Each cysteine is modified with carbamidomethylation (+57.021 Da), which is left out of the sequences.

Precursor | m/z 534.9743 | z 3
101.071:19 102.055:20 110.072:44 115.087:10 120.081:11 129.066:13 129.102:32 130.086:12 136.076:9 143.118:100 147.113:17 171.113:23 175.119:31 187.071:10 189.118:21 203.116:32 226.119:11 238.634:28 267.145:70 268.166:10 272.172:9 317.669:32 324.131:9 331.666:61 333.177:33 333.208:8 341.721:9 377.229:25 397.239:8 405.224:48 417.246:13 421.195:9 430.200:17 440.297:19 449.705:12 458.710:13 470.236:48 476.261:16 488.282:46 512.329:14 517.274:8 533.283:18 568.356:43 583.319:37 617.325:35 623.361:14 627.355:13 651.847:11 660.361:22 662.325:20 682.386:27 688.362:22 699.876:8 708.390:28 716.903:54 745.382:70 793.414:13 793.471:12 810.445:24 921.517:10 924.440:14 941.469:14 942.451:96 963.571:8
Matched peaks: immonium Q (101.071) | immonium E (102.055) | immonium H (110.072) | y1-H2O (129.102) | y1-NH3 (130.086) | a2 (143.118) | y1 (147.113) | b2 (171.113) | int(HGE) (324.131) | y3 (333.177) | b6++ (333.208) | b7++ (397.239) | b4 (440.297) | y4 (470.236) | b5 (568.356) | y5 (583.319) | b11-NH3++ (627.355) | y11-NH3++ (651.847) | y11++ (660.361) | y6 (682.386) | y12-NH3++ (708.390) | y12++ (716.903) | y7-NH3 (793.414) | b7 (793.471) | y7 (810.445) | b8 (921.517)
Match: GLLRQPQQVIHGEK - 99%
Elemental formula: C70H119N23O20; Calculated mass: 1601.9002 Da; Precursor mass error: +0.6 ppm; Share of listed intensity explained: 43%; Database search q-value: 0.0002; Organism: Homo sapiens; Measured neutral mass: 1601.901 Da; Order taken from the database: G1-L2, G12-E13

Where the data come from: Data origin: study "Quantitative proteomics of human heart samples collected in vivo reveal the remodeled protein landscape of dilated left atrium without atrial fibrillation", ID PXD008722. Sampled organism(s): Homo sapiens. The protease here was trypsin. Mass spectrometer Q Exactive, fragmentation HCD.